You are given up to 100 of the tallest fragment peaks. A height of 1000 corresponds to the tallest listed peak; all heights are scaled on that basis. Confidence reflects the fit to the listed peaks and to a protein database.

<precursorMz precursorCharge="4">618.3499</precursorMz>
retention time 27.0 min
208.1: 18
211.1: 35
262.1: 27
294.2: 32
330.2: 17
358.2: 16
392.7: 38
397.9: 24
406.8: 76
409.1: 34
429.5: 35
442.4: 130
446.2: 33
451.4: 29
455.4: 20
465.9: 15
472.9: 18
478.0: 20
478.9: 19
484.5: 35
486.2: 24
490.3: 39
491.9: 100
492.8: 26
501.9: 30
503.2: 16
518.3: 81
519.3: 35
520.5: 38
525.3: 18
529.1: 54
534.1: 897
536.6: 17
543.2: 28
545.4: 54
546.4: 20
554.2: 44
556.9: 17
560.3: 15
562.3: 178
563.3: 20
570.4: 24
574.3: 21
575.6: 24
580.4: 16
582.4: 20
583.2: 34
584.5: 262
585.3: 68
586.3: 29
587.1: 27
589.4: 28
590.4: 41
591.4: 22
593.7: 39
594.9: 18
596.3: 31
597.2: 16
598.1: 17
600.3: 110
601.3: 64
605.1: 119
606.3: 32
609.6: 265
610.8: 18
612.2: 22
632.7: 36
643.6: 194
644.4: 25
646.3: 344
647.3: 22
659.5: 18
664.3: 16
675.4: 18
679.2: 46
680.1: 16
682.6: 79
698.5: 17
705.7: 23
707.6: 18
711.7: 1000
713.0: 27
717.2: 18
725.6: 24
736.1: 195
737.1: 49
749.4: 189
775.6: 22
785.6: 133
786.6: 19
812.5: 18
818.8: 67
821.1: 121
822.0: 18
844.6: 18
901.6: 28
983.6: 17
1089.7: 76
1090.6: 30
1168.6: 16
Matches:
* QPIPVASHAVGQPVSTGGQTLVAKK, probability 0.99
Modifications: none
Theoretical neutral mass: 2469.3704 Da
Precursor error: +0.1 ppm
Bonds covered: 7 of 24
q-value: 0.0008
Fragment matches: [(442.4, "b9-H2O++ or y9-H2O++"), (491.9, "b10-H2O++"), (518.3, "b5-NH3 or y16-H2O+++"), (584.5, "b12-H2O++"), (606.3, "b6"), (643.6, "y13++"), (646.3, "y20+++"), (711.7, "y22+++"), (736.1, "y15++"), (749.4, "y23+++"), (785.6, "y16++ or b16++"), (821.1, "y17++")]

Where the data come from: Sample details: run type: standard; material: synthetic tryptic peptide pool. Precursors were fragmented using CID; instrument: Orbitrap Fusion ETD. Fragment m/z values are accurate only to about 0.5. No biological sample was used; the peptides were synthesised.